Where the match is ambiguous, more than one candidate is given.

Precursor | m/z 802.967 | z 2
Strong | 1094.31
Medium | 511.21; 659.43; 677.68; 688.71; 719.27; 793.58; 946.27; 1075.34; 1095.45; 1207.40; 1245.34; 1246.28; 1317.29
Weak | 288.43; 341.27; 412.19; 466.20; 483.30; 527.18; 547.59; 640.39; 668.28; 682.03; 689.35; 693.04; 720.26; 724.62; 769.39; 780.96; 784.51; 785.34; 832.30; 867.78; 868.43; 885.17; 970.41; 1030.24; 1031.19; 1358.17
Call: VGIQLPEVELSVSTK[+6.0201]
Match probability: 0.99
Next best: none
Modified residues: a heavy SILAC label on K15
Formula: C65[13C]6H123N17O24
Cleavages seen: 8 of 14
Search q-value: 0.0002
Protein's organism: Mus musculus
Neutral mass: 1603.919 Da
Annotated peaks: y3 (341.27) | a5 (483.30) | b5 (511.21) | y5 (527.18) | y6 (640.39) | y12++ (668.28) | b7-H2O (719.27) | y7 (769.39) | y8 (868.43) | y10 (1094.31) | y10 iso1 (1095.45) | y11 (1207.40)

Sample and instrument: Species: Mus musculus. The sample: strain: TtT/GF; material: cultured cells; silac mix: vehicle (light) and SB431542 TGFβ receptor I inhibitor (heavy); fraction: fraction 4. Proteins were digested with trypsin. The mass spectrometer used for acquisition was LTQ Orbitrap. Fragment masses are of low resolution, good to about 0.5 m/z.